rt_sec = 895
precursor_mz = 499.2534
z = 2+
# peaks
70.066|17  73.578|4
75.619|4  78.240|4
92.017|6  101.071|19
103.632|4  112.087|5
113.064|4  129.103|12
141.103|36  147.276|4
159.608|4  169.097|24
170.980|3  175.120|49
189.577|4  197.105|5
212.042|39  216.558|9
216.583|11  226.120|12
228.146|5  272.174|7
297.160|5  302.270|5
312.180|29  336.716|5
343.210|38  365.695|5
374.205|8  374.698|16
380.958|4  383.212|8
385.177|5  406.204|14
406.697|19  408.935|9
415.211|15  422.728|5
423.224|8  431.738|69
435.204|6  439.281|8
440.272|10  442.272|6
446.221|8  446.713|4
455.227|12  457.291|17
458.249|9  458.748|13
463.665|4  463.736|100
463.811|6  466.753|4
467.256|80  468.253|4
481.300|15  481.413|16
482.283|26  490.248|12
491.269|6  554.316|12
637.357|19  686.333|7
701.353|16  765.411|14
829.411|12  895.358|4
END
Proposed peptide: APQM(+15.99)NKHR (confidence 99%)
Calculated monoisotopic mass: 996.4923 Da; Precursor error: -0.1 ppm; Explained intensity: 59%; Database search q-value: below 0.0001; Protein: Large ribosomal subunit protein uL23 N-terminal domain-containing protein (Esi_0184_0026, D7FP15); Observed mass: 996.492 Da; Residues the ladder does not order: none
Ions assigned: 463.736: y7^2, 467.256: prec-CH4SO^2, 431.738: y7-CH4SO^2, 175.120: y1, 141.103: a2, 312.180: y2, 169.097: b2, 406.697: y6-NH3^2, 637.357: y5-CH4SO, 101.071: imm(Q), 70.066: imm(P), 701.353: y5, 415.211: y6^2, 765.411: y6-CH4SO, 554.316: y4, 490.248: prec-H2O^2, 455.227: y7-NH3^2, 829.411: y6, 440.272: y3, 383.212: y6-CH4SO^2, 686.333: b6, 297.160: b3, 112.087: imm(R-NH3)

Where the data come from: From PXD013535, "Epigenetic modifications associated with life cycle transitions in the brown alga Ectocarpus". The sample derives from Ectocarpus siliculosus. Protein cleavage by trypsin. The measurements used Q Exactive HF-X as the mass spectrometer and HCD for fragmentation.